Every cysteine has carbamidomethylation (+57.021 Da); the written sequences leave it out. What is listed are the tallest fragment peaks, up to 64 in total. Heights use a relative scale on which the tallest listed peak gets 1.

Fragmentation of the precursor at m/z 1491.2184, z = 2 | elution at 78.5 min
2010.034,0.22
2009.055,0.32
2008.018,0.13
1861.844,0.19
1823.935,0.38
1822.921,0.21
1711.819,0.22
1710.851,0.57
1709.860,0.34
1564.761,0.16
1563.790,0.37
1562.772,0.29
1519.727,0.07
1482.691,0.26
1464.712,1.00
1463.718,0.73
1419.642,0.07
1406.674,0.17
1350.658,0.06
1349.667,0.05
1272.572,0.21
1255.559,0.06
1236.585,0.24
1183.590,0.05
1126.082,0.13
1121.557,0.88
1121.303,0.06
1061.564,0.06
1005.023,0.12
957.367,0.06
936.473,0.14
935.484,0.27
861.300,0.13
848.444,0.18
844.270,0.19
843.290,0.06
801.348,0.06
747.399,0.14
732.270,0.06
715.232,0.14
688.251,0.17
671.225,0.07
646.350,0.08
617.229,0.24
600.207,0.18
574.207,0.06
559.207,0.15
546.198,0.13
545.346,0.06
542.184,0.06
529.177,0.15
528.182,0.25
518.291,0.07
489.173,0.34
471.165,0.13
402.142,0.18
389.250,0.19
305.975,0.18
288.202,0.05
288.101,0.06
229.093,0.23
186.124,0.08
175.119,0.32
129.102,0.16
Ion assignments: 175.119 = y1 | 186.124 = internal GK | 229.093 = internal NN | 288.101 = b2 | 288.202 = y2 | 389.250 = y3 | 402.142 = b3 | 471.165 = b4-18 | 489.173 = b4 | 518.291 = y4 | 528.182 = b5-18 | 529.177 = b5-17 | 546.198 = b5 | 600.207 = b6-17 | 617.229 = b6 | 646.350 = y5 | 715.232 = b7-17 | 732.270 = b7 | 747.399 = y6 | 843.290 = b8-18 | 844.270 = b8-17 | 848.444 = y7 | 861.300 = b8 | 935.484 = y8 | 957.367 = b9-17 | 1121.557 = y9 | 1236.585 = y10 | 1255.559 = b12-17 | 1272.572 = b12 | 1349.667 = y11 | 1350.658 = y11 isotope | 1406.674 = y12 | 1419.642 = b13 | 1463.718 = y13 | 1464.712 = y13 isotope | 1482.691 = parent-17^2 | 1562.772 = y14 | 1709.860 = y15 | 1710.851 = y15 isotope | 1822.921 = y16 | 1823.935 = y16 isotope | 2008.018 = y18
Proposed sequence: (+42.01)-MNNSGADEIGKLFVGGLDWSTTQETLR
Assignment confidence: 99%
Chemical formula: C128H201N35O45S | Calculated mass: 2980.4237 Da | Precursor mass error: -0.5 ppm | Matched intensity: 76% | Cleavages seen: 24 of 26 | From protein: DAZ-associated protein 1 (DAZAP1, Q96EP5) | Species: Homo sapiens | Measured neutral mass: 2980.422 Da | Order not shown by the fragments: M1-N2, G10-K11

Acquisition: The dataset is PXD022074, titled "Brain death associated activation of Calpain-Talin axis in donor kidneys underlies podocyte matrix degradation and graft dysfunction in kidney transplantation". The specimen is from Homo sapiens. The sample: run type: fraction series; material: kidney cortex biopsy, pooled; fraction: gel slice 14. Proteins were subjected to digestion with trypsin. Mass spectrometer used: Q Exactive HF.